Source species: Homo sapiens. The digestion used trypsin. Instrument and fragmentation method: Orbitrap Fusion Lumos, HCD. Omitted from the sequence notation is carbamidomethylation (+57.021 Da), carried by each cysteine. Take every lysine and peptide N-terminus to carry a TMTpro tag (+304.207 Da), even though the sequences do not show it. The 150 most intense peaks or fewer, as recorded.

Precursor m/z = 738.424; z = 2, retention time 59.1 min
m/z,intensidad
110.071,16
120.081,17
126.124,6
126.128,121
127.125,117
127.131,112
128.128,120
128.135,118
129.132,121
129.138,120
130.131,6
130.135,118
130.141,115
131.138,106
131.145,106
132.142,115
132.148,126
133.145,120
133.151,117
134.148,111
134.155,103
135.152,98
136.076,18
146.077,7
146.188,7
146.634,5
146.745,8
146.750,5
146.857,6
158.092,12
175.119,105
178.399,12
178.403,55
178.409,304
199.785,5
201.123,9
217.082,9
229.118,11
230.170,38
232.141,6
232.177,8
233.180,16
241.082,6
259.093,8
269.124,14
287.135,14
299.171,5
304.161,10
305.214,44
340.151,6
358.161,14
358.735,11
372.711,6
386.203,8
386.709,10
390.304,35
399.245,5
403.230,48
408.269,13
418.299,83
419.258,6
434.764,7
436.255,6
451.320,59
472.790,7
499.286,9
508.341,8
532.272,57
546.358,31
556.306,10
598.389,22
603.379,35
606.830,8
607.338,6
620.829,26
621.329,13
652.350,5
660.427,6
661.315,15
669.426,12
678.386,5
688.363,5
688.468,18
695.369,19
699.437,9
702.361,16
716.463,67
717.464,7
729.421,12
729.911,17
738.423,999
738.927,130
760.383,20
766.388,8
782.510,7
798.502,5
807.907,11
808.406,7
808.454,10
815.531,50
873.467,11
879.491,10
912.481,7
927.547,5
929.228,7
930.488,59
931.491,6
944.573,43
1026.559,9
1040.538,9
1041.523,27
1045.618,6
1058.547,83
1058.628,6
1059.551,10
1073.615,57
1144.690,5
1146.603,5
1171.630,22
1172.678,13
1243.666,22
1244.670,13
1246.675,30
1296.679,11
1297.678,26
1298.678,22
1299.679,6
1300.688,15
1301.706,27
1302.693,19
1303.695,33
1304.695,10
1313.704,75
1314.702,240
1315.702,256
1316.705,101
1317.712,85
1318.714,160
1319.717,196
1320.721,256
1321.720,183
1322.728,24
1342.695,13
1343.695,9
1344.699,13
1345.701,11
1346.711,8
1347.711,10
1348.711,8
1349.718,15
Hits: {"LQGLVEEVER": "99%"}
Mods: only the fixed ones
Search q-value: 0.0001
Protein match: HAUS augmin-like complex subunit 5 (HAUS5, O94927)
Protein positions: 322-331
Measured neutral mass: 1474.833 Da
Interpreted peaks: p++ = 738.42, p++ isotope = 738.93, tag reporter = 132.15, tag reporter = 126.13, tag reporter = 129.13, tag reporter = 133.15, tag reporter = 128.13, tag reporter = 129.14, tag reporter = 128.14, tag reporter = 130.14, tag reporter = 127.13, tag reporter = 133.15, tag reporter = 132.14, tag reporter = 130.14, tag reporter = 127.13, tag reporter = 134.15, tag reporter = 131.15, tag reporter = 131.14, y1+ = 175.12, tag reporter = 134.16, tag reporter = 135.15, y9+ = 1058.55, b1+ = 418.30, b4+ = 716.46, y8+ = 930.49, y4+ = 532.27, b7+ = 1073.62, b5+ = 815.53, y3+ = 403.23, tag ion = 305.21, b6+ = 944.57, b3+ = 603.38, a1+ = 390.30, b2+ = 546.36, y9-NH3+ = 1041.52, y6+ = 760.38, a4+ = 688.47, p-NH3++ = 729.91, y5+ = 661.32, y2-NH3+ = 287.14, VEE internal = 358.16, b8+ = 1172.68, p-H2O++ = 729.42, y1-NH3+ = 158.09, y7+ = 873.47, y9+ isotope = 1059.55, y2+ = 304.16, b4-NH3+ = 699.44, y9-H2O+ = 1040.54, y3-NH3+ = 386.20, b4+ isotope = 717.46, y8-H2O+ = 912.48, tag reporter = 130.13, a7+ = 1045.62, y8+ isotope = 931.49, tag reporter = 126.12, VEE-H2O internal = 340.15, b6-NH3+ = 927.55, QGL internal = 299.17, b5-NH3+ = 798.50, a8+ = 1144.69